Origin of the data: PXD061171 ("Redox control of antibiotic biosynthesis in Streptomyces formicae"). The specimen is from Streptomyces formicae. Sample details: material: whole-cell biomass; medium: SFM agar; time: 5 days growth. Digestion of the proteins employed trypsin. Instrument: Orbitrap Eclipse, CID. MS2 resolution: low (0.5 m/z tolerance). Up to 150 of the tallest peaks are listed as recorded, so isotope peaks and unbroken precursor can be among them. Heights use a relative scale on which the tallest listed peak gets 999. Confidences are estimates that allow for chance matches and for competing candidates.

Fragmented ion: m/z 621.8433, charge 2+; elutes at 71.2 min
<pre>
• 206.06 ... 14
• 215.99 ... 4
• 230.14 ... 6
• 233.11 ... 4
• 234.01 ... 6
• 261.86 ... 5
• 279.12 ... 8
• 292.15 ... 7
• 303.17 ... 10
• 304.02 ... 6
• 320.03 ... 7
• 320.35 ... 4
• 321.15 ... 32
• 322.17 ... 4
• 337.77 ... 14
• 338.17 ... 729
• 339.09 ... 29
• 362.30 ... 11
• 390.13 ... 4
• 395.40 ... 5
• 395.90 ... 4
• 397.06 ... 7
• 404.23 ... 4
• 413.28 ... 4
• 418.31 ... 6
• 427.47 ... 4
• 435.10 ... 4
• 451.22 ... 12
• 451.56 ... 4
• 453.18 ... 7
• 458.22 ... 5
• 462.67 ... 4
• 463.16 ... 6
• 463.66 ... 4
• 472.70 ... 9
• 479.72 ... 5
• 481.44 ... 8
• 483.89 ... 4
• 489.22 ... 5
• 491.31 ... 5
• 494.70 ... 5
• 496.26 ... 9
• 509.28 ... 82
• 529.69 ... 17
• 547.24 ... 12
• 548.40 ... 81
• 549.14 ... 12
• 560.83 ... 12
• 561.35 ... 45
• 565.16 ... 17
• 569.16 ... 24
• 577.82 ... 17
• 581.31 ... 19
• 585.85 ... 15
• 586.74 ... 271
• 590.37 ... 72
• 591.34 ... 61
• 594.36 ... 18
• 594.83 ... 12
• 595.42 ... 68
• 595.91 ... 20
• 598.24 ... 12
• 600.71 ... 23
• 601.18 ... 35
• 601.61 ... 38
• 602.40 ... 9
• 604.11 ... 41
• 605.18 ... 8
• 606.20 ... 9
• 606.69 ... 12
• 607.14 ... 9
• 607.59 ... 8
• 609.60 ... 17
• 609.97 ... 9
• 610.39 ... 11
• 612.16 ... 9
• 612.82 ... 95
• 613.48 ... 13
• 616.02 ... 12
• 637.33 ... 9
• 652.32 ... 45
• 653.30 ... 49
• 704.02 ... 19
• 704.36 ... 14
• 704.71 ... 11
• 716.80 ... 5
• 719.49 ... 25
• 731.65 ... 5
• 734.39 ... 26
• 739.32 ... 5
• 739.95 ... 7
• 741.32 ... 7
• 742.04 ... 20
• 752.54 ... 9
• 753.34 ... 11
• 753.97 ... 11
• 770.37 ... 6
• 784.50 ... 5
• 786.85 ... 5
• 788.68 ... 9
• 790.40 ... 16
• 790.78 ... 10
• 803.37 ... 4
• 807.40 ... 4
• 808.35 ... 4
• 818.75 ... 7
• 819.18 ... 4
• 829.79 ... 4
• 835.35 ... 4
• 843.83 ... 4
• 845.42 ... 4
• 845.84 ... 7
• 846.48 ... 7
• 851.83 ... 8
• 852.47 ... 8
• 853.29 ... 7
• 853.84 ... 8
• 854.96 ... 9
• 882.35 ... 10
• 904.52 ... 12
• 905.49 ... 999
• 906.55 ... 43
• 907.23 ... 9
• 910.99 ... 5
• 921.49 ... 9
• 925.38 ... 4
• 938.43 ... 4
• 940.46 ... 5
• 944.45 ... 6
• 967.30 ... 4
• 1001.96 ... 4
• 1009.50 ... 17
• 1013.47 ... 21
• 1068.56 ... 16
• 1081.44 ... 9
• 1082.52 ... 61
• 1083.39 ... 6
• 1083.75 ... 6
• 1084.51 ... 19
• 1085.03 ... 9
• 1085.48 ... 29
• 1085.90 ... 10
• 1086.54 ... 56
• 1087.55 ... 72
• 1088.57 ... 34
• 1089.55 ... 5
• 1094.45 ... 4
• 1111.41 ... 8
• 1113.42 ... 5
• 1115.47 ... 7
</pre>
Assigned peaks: 338.17: y2, 734.39: y6, 509.28: b2, 719.49: b4, 905.49: b6, 321.15: y2-NH3, 612.82: parent-H2O^2+, 906.55: b6 13C
Peptide: (tmtpro)-GFPLADYR - near certain, 98%
PTMs: a TMTpro tag on the N-terminus | Mass error: -0.7 ppm | Cleavages seen: 3 of 7 | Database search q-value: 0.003 | Source protein: NADH dehydrogenase (KY5_0937, A0A291Q392) | Measured neutral mass: 1241.672 Da